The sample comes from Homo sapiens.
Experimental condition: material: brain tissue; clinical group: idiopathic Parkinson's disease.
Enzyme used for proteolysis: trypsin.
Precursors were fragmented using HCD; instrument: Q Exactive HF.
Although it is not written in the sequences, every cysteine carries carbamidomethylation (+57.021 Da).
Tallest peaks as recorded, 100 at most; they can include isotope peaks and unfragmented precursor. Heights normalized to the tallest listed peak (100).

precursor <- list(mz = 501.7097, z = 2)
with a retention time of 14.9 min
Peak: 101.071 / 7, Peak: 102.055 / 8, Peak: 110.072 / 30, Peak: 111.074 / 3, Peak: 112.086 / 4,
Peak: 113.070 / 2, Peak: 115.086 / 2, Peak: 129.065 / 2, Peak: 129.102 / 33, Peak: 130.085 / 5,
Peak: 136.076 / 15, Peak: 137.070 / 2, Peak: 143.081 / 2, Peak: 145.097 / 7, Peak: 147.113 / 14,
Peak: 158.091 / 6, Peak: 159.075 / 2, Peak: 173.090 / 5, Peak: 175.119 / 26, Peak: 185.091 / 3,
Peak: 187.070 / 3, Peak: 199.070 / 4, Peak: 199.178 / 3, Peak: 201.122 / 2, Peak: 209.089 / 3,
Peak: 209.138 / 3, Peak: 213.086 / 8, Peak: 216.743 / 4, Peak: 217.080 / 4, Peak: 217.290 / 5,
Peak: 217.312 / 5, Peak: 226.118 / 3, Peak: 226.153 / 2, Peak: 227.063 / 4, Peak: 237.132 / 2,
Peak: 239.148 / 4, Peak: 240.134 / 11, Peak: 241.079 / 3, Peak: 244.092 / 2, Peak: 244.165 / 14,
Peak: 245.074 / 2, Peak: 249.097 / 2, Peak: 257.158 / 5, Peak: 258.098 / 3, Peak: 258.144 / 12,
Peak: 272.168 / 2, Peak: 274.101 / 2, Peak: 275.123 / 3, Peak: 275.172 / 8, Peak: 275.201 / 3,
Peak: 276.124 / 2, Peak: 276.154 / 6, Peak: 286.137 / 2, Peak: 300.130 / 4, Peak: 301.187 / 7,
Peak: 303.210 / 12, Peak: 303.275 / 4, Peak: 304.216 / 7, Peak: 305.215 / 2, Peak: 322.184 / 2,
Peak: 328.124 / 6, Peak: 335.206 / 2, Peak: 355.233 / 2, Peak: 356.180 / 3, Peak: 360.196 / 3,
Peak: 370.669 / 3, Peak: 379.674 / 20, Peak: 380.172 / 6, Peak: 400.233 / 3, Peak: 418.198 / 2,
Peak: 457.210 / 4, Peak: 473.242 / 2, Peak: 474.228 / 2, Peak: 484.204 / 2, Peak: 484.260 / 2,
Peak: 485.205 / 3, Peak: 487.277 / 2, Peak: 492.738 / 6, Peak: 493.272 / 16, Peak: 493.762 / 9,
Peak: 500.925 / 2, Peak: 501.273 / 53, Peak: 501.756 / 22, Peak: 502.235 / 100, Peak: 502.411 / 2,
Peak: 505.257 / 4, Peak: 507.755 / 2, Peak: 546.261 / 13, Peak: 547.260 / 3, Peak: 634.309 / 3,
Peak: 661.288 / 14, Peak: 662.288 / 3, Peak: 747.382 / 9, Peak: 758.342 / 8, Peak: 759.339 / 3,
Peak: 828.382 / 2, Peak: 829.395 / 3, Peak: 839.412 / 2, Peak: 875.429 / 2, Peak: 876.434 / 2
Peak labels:
mz,ion
175.119,y1
360.196,y3
546.261,y5
661.288,y6
758.342,y7
379.674,y7++
245.074,b2
158.091,y1-NH3
370.669,y7-H2O++
227.063,b2-H2O
102.055,a1
217.080,a2
112.086,imm. R-NH3
547.260,y5 13C
662.288,y6 13C
759.339,y7 13C
Peptide: EDPDGENAR
Match probability: 0.98
PTMs: none; Theoretical neutral mass: 1001.4050 Da; Error: -0.2 ppm; Intensity explained: 18%; Cleavages seen: 5 of 8; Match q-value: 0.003; From protein: Myelin expression factor 2 (MYEF2, Q9P2K5); Measured neutral mass: 1001.405 Da; Residues whose order the peaks leave open: E1-D2, G5-E6, N7-A8